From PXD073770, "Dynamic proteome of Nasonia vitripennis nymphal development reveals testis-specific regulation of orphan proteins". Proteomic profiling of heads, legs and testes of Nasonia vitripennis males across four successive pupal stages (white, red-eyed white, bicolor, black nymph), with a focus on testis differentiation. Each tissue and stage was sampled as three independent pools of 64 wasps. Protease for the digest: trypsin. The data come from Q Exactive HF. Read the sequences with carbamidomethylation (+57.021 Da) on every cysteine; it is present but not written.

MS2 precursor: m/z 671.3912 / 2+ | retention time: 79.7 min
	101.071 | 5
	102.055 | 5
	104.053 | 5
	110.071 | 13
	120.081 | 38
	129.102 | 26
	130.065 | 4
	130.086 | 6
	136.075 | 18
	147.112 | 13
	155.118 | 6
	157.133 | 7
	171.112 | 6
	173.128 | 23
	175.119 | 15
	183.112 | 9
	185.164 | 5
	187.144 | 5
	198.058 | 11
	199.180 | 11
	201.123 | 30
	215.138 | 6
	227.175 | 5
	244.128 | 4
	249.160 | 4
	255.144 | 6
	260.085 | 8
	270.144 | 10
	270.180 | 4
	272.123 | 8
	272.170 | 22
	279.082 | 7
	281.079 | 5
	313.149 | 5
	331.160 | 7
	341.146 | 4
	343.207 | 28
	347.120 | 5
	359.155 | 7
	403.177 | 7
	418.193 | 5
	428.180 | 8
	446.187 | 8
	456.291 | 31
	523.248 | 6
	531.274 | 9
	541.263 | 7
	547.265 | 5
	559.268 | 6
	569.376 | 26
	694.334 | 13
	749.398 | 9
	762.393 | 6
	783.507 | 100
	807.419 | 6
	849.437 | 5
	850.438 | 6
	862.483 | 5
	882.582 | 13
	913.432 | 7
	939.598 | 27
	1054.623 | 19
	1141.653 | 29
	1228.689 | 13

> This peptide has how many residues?
13 amino acid residues.

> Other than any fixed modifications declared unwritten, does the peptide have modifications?
None to report.

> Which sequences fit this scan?
LSSDGVLTILAPR
Confidence: confident, 99%

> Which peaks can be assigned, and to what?
175.119 (y1), 272.170 (y2), 343.207 (y3), 456.291 (y4), 569.376 (y5), 783.507 (y7), 882.582 (y8), 939.598 (y9), 1054.623 (y10), 1141.653 (y11), 1228.689 (y12), 201.123 (b2), 403.177 (b4), 559.268 (b6), 255.144 (y2-NH3), 183.112 (b2-H2O), 270.144 (b3-H2O), 541.263 (b6-H2O), 173.128 (a2), 531.274 (a6), 187.144 (internal-LT-CO), 199.180 (internal-IL-CO), 215.138 (internal-LT), 227.175 (internal-IL), 260.085 (internal-SDG), 270.180 (internal-GVL), 272.123 (internal-DGV), 347.120 (internal-SSDG), 359.155 (internal-SDGV)

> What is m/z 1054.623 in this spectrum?
The signal at m/z 1054.623 is annotated y10: the last 10 residues (DGVLTILAPR), charge 1+.

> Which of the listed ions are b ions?
b2, b4 and b6.

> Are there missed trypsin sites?
The peptide contains none.

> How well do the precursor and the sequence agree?
+1.1 ppm, based on a calculated m/z of 671.3905.